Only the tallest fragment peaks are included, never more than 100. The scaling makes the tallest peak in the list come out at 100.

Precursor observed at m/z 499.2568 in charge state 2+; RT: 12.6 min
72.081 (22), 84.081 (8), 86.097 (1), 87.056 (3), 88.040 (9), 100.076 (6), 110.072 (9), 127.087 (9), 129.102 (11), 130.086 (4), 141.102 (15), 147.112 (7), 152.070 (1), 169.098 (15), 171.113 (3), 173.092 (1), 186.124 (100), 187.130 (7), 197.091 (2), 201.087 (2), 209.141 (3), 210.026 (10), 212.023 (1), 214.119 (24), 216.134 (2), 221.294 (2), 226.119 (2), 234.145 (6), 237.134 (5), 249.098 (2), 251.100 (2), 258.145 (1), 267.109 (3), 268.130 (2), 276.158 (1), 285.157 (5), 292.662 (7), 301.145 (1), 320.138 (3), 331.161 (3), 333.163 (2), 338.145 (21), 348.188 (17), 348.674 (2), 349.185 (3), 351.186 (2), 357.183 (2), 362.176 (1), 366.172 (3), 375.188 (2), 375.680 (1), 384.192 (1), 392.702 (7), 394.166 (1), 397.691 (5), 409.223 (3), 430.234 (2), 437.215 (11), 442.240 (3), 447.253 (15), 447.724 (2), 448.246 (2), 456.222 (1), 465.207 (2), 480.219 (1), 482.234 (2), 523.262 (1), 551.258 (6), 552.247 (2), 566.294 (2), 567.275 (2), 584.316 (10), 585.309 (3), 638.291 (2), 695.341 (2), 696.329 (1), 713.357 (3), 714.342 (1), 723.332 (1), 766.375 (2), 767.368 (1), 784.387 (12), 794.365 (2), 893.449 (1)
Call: NVAEHVNSK [99%]
Modifications: none | Chemical formula: C41H68N14O15 | Calculated monoisotopic mass: 996.4989 Da | Share of listed intensity explained: 70% | Bond coverage: 8 of 8 | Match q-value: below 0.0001 | From protein: Endolytic murein transglycosylase (mltG, A0A0H2ZLQ1) | Protein positions: 541-549 | Stretches of unproven order: none
Peak assignments: 72.08 = Imm-V, 84.08 = Imm-K-NH3, 87.06 = a1, 110.07 = Imm-H, 129.10 = y1-H2O, 130.09 = y1-NH3, 147.11 = y1, 171.11 = internal-VA, 173.09 = internal-AE-CO, 186.12 = a2, 197.09 = b2-NH3, 201.09 = internal-AE, 209.14 = internal-HV-CO, 214.12 = b2, 216.13 = y2-H2O, 234.15 = y2, 237.13 = internal-HV, 249.10 = internal-EH-H2O, 267.11 = internal-EH, 268.13 = b3-NH3, 285.16 = b3, 292.66 = y5^2, 320.14 = internal-AEH-H2O, 331.16 = y3-NH3, 338.15 = internal-AEH, 348.19 = y3, 348.67 = y6-NH3^2, 357.18 = y6^2, 384.19 = y7-NH3^2, 392.70 = y7^2, 430.23 = y4-NH3, 437.22 = internal-VAEH, 442.24 = y8^2, 447.25 = y4, 480.22 = internal-EHVN, 523.26 = a5, 551.26 = b5, 584.32 = y5, 695.34 = y6-H2O, 696.33 = y6-NH3, 713.36 = y6, 767.37 = y7-NH3

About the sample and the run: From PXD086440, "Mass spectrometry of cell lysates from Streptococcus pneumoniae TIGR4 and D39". Species listed for the study: Streptococcus pneumoniae TIGR4 and Streptococcus pneumoniae D39. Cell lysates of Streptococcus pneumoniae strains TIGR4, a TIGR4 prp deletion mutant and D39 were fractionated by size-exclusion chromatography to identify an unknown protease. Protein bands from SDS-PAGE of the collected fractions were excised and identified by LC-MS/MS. The proteins were cleaved with trypsin. MS/MS acquired on Q Exactive HF.